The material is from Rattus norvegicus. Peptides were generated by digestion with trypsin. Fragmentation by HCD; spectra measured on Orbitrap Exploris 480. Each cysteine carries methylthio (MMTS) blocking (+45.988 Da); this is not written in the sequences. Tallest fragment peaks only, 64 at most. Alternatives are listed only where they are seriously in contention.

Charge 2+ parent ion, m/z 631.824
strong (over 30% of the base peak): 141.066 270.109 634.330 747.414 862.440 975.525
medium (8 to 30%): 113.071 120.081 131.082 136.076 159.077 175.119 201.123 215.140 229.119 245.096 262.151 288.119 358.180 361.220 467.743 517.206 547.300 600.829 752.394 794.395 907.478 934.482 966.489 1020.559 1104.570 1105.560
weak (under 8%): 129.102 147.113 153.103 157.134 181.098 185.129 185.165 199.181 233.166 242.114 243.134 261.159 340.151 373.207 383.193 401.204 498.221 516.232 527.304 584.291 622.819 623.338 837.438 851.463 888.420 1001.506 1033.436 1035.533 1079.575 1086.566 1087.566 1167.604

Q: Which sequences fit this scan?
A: GTELDLSWVSR
Confidence in the match: 99%
Close rivals: none

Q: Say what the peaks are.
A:
- a2, 131.08
- b2-H2O, 141.07
- b2, 159.08
- y1, 175.12
- int LS, 201.12
- int EL-CO, 215.14
- int LD, 229.12
- int EL, 243.13
- y2, 262.15
- b3-H2O, 270.11
- b3, 288.12
- y3, 361.22
- a4, 373.21
- b4-H2O, 383.19
- b4, 401.20
- b5-H2O, 498.22
- b5, 516.23
- y4, 547.30
- precursor-H2O^2, 622.82
- y5, 634.33
- y6, 747.41
- y7, 862.44
- y8, 975.53
- y9-H2O, 1086.57
- y9-H2O+i, 1087.57
- y9, 1104.57

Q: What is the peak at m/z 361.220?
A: Identity of m/z 361.220: y3 - the last 3 residues (VSR), charge 1+.